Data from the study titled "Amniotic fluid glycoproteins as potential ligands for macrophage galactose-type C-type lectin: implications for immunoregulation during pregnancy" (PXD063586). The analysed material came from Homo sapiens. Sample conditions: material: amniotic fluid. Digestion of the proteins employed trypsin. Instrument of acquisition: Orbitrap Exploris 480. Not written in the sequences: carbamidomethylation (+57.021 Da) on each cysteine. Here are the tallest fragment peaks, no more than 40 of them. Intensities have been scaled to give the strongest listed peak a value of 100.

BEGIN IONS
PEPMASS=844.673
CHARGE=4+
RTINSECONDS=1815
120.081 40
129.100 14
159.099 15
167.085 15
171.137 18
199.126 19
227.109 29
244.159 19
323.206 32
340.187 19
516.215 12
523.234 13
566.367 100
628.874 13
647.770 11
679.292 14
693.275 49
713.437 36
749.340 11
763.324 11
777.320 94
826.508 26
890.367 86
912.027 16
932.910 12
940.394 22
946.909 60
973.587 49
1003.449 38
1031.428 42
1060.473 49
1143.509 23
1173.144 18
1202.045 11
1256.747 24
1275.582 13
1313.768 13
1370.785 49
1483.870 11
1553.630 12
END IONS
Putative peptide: no confident match
Neutral mass: 3374.663 Da